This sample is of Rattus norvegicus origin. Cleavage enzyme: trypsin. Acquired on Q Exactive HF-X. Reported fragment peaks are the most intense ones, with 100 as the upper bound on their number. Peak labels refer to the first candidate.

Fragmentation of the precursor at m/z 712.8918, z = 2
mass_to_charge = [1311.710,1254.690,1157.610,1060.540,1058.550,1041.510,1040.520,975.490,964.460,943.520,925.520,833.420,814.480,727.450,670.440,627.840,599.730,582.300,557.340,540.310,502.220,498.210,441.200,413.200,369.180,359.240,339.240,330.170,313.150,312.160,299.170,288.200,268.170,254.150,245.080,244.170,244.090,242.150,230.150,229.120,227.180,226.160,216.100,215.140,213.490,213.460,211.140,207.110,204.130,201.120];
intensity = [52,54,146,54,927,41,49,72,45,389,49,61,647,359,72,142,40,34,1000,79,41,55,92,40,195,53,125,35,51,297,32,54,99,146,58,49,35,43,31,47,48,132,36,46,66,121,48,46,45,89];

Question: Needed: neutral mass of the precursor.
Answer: Result 1423.769 Da; calc: (m/z − 1.00728) × 2.

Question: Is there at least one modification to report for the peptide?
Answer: None.

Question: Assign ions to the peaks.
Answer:
ion	m/z
y2	288.200
y3	359.240
y5	557.340
y7	727.450
y8	814.480
y9	943.520
y10	1058.550
y11	1157.610
y12	1254.690
y12 2+	627.840
y13	1311.710
b3	268.170
y5-NH3	540.310
y9-H2O	925.520
y10-H2O	1040.520
y10-NH3	1041.510
internal-GPV	254.150
internal-GPVD	369.180
internal-PVDE	441.200

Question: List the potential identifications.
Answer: IGPVDESGIPTAIR
Assignment confidence: 99%

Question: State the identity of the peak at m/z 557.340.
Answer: Ion y5 is the peak at m/z 557.340: the last 5 residues (PTAIR), charge 1+.

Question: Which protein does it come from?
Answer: Sorbin and SH3 domain-containing protein 2 (Sorbs2, O35413), residues 175 to 188.

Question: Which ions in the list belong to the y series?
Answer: y2, y3, y5, y7, y8, y9, y10, y11, y12 and y13.